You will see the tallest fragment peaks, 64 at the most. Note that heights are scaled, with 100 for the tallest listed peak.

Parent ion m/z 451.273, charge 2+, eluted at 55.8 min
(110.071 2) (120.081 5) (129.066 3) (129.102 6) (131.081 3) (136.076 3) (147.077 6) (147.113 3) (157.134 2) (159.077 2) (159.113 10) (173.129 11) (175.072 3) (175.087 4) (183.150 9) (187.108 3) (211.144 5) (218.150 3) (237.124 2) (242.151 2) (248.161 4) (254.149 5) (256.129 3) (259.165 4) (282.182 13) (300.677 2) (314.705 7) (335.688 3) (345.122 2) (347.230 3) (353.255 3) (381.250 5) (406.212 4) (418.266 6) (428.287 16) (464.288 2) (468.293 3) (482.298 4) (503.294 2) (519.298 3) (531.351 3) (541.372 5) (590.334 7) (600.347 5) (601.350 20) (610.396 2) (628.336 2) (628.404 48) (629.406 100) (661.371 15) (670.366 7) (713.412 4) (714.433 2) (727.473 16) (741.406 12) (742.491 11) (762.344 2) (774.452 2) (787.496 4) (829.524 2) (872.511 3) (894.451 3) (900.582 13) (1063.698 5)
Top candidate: SSVSLPLAK
Est. probability: 99%
PTMs: none; Chemical formula: C40H72N10O13; From protein: Peroxisomal biogenesis factor 3 (PEX3, P56589); Order not shown by the fragments: P6-L7
Interpreted peaks:
129.102 → y1-18
147.077 → a2
147.113 → y1
175.072 → b2
218.150 → y2
256.129 → b3-18
282.182 → internal PLA
314.705 → y6^2+
428.287 → y4
541.372 → y5
610.396 → y6-18
628.404 → y6
727.473 → y7
Further peaks fit a co-eluting peptide: GAIAAIMQK [z=2] - b2 129.066, b3 242.151, y3 406.212, y4 519.298, y5 590.334, y6 661.371, y7 774.452

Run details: Species: Homo sapiens. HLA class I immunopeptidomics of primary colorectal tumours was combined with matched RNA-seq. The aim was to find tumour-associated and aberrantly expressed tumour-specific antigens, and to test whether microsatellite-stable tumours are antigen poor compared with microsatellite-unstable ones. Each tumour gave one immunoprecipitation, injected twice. Conditions of this sample: material: primary tumor tissue (colon); clinical group: colorectal adenocarcinoma; extract: HLA class I peptides (W6/32 immunoprecipitation). No protease was used to prepare these peptides. Instrument | Orbitrap Ascend.